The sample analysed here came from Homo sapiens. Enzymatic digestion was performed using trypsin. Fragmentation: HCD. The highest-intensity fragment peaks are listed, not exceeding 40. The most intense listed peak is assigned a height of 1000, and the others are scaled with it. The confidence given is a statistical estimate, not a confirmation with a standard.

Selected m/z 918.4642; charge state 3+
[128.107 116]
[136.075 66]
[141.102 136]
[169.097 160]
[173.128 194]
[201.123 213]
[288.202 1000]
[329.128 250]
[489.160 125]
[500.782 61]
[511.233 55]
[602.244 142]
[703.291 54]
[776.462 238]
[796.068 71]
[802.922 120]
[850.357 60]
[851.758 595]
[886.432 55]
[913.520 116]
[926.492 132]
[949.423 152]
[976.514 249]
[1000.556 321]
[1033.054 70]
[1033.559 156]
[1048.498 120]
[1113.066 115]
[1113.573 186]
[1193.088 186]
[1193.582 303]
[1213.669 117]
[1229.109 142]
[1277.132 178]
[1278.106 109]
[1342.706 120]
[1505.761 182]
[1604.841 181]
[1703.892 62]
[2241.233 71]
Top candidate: VTPAC(cam)C(cam)ITFVVYENVSHFLLDLR - 0.99
Modifications: carbamidomethylation on C5 and carbamidomethylation on C6 | Molecular formula: C125H193N31O35S2 | Source protein: Solute carrier family 25 member 32 (SLC25A32, Q9H2D1) | Organism: Homo sapiens
Fragment ions:
[128.107 116] (?)
[136.075 66] (immonium Y)
[141.102 136] (int. PA-CO)
[169.097 160] (int. PA)
[173.128 194] (a2)
[201.123 213] (b2)
[288.202 1000] (y2)
[329.128 250] (int. PAC(cam))
[489.160 125] (int. PAC(cam)C(cam))
[500.782 61] (y8(2+))
[511.233 55] (b5-H2O)
[602.244 142] (int. PAC(cam)C(cam)I)
[703.291 54] (int. PAC(cam)C(cam)IT)
[776.462 238] (y6)
[796.068 71] (?)
[802.922 120] (y13(2+))
[850.357 60] (?)
[851.758 595] (y21(3+))
[886.432 55] (?)
[913.520 116] (y7)
[926.492 132] (?)
[949.423 152] (?)
[976.514 249] (y16(2+))
[1000.556 321] (y8)
[1033.054 70] (y17(2+))
[1033.559 156] (y17(2+)+i)
[1048.498 120] (?)
[1113.066 115] (y18(2+))
[1113.573 186] (y18(2+)+i)
[1193.088 186] (y19(2+))
[1193.582 303] (y19(2+)+i)
[1213.669 117] (y10)
[1229.109 142] (?)
[1277.132 178] (y21(2+))
[1278.106 109] (?)
[1342.706 120] (y11)
[1505.761 182] (y12)
[1604.841 181] (y13)
[1703.892 62] (y14)
[2241.233 71] (?)